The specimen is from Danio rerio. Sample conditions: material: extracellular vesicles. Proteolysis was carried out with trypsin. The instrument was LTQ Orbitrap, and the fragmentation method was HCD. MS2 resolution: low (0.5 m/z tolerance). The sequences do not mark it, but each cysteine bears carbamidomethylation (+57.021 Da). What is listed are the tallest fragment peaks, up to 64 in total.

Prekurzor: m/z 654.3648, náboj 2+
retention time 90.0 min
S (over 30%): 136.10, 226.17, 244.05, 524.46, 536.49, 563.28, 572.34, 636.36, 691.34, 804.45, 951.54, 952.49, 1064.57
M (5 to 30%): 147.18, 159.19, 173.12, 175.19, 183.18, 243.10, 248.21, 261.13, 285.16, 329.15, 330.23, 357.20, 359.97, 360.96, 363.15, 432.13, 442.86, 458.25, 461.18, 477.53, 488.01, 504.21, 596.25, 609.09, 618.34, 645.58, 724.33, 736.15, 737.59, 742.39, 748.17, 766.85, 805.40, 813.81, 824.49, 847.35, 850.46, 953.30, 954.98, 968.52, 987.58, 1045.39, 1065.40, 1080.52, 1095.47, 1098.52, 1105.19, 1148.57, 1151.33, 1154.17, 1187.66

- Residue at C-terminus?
  The residue is lysine (K).

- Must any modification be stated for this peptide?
  Modifications to report: none.

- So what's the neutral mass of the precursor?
  (m/z − 1.00728) × 2 = 1306.715 Da.

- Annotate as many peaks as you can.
  147.18: y1; 248.21: y2; 363.15: y3; 563.28: y5; 691.34: y6; 804.45: y7; 951.54: y8; 1064.57: y9; 244.05: b3; 357.20: b4; 504.21: b5; 458.25: y4-H2O; 226.17: b3-H2O; 329.15: a4; 645.58: precursor-H2O++; 805.40: y7 iso1; 952.49: y8 iso1; 1065.40: y9 iso1

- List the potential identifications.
  GSVLFIQSLDTK
Assignment confidence: 0.99
Alternatives: none

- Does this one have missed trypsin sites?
  No.

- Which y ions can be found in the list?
  y1, y2, y3, y5, y6, y7, y8 and y9.